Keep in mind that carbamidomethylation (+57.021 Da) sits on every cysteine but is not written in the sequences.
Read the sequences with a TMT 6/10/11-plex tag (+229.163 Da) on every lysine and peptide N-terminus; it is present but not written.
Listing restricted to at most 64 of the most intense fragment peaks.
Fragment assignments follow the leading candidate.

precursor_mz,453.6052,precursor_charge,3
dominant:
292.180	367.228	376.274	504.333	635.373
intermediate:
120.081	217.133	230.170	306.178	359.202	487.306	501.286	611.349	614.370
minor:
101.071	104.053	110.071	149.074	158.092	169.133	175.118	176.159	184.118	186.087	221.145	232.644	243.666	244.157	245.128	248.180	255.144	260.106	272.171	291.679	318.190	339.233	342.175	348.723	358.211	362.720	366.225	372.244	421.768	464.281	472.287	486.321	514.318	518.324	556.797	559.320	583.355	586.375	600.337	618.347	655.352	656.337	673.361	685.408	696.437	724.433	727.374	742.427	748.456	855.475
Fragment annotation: imm Q 101.071, imm M 104.053, imm H 110.071, imm F 120.081, b1(2+) 184.118, internal PF-28 217.133, intact tag 230.170, b2(2+) 232.644, y2-17(2+) 244.157, internal PF 245.128, internal MQ 260.106, b3(2+) 306.178, y3(2+) 318.190, a1 339.233, internal PFI 358.211, b4(2+) 362.720, b1 367.228, y1 376.274, b2 464.281, y2-18 486.321, y2-17 487.306, y2 504.333, a3 583.355, b3 611.349, y3-17 618.347, y3 635.373, a4 696.437, b4 724.433, y4 748.456, b5 855.475
Call: HPFIMQK
Est. probability: 0.99
Lower-ranked matches: none
Chemical formula: C58[13C]8H105N13[15N]2O13S | Intensity explained: 60% | Cleavages seen: 6 of 6 | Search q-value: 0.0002 | Organism: Oceanidesulfovibrio marinus | Order not fixed by the main ion series: none

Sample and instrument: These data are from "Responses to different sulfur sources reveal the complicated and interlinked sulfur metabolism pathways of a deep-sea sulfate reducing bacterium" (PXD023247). Sample from Oceanidesulfovibrio marinus. Sample conditions: run type: fraction series; strain: CS1; material: cells. For digestion, trypsin was used. Measured on Q Exactive Plus (HCD).